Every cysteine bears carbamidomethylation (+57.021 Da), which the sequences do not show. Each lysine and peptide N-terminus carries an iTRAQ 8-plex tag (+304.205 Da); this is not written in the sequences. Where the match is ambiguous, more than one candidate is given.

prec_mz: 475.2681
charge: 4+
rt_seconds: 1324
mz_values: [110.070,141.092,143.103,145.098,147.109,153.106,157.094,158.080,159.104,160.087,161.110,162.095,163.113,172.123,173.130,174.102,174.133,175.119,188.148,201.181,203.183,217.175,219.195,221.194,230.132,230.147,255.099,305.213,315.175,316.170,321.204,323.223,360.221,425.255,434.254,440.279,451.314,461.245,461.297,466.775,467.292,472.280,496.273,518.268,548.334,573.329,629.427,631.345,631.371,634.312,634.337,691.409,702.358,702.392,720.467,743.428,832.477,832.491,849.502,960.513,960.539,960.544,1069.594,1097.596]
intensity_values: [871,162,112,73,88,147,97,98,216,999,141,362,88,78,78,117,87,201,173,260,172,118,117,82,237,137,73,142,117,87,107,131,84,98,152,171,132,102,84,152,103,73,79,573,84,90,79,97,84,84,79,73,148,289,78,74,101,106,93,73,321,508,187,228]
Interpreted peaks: y(1) (175.119); y(5) (461.245); y(6) (518.268); y(7) (631.345); y(8) (702.392); b(1) (434.254); b(4) (832.477); b(5) (960.539); b(6) (1097.596); y(3)-H2O (315.175); b(2)-NH3 (573.329); a(3) (691.409); immonium H (110.070); tag ion (305.213)
Likeliest peptide: ERELQHVALGGAGTR
Confidence in the match: 0.99
Mods: only the fixed ones; Calculated mass: 1897.0437 Da; Mass error: -0.2 ppm; Matched intensity: 32%; Bond coverage: 9 of 14; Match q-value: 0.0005; Neutral mass: 1897.043 Da; Residues whose order the peaks leave open: R2-L4, G11-T14

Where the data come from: The specimen is from Mus musculus. Enzymatic digestion was performed using trypsin. The instrument used was TripleTOF 5600.